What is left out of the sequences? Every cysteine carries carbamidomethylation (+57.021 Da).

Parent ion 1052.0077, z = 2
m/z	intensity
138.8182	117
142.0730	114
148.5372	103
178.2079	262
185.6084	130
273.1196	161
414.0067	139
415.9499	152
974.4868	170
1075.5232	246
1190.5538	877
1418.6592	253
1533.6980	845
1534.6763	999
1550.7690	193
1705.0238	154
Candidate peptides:
1) ALGTNIDDLDTAELEDELR: probable
Mods: none | Calculated mass: 2102.0015 Da | Cleavages seen: 5 of 18 | Source protein: Charged multivesicular body protein 7 isoform X1 (LOC113492259, A0A7E5VB27) | Order not fixed by the main ion series: A1-I6, D8-L9, A12-R19
Peak labels: {"y8": 974.4868, "y9": 1075.5232, "y10": 1190.5538, "y12": 1418.6592, "y13": 1533.6980, "int GTN": 273.1196}

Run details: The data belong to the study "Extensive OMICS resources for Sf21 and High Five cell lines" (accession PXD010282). Organisms in this study: Spodoptera frugiperda and Trichoplusia ni. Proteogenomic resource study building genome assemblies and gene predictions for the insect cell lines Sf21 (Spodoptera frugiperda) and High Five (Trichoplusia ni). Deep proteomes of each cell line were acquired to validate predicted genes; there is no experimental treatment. Recorded for this sample: strain: High Five; material: cells; extract: tryptic peptides, high pH reversed-phase prefractionated; method: MaxQuant Andromeda peak list, HCD FTMS. Digestion: trypsin. Fragment m/z values are singly charged equivalents where a charge could be assigned, and as recorded otherwise.